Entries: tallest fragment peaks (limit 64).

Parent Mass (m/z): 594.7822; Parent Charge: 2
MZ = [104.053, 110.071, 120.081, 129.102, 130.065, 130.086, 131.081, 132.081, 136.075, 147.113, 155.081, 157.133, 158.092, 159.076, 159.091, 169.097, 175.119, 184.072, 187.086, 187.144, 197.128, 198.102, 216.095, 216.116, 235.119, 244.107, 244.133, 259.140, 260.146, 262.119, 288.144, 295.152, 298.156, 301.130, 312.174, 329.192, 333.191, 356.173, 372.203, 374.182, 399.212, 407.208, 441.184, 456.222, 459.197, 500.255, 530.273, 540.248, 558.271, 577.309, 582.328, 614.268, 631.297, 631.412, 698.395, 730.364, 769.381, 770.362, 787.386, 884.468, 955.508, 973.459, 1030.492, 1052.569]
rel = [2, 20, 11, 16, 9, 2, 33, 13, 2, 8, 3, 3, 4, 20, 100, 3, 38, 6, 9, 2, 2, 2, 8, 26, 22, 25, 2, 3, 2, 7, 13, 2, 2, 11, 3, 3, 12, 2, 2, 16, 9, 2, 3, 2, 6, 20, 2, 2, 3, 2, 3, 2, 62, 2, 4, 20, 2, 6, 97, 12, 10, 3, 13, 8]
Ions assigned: 175.119 [y1], 312.174 [y2], 399.212 [y3], 500.255 [y4], 631.297 [y5], 730.364 [y6], 787.386 [y7], 973.459 [y8], 1030.492 [y9], 159.076 [b2], 216.095 [b3], 459.197 [b5], 558.271 [b6], 158.092 [y1-NH3], 295.152 [y2-NH3], 614.268 [y5-NH3], 769.381 [y7-H2O], 770.362 [y7-NH3], 441.184 [b5-H2O], 540.248 [b6-H2O], 131.081 [a2], 530.273 [a6], 244.107 [int GW], 301.130 [int GWG], 104.053 [immonium M], 110.071 [immonium H], 159.091 [immonium W]
Suggested sequence: SAGWGVMTSHR, 0.99
PTMs: none
Molecular formula: C50H77N17O15S
Calculated mass: 1187.5506 Da
Mass error: -0.6 ppm
Matched intensity: 67%
Cleavages seen: 9 of 10
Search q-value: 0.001
Source protein: phosphopyruvate hydratase (PCOR1329_LOCUS6598, A0ABN9PW94)
Residues: 374-384
Observed mass: 1187.550 Da

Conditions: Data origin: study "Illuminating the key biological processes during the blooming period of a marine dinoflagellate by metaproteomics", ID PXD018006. Source species: Prorocentrum donghaiense. Sample conditions: material: cells (field phytoplankton); setting: coastal sea, dinoflagellate bloom area; extract: tryptic peptides, high-pH reversed-phase fraction. The proteins had been digested by trypsin. Tandem mass spectra were obtained on Q Exactive HF by means of HCD fragmentation.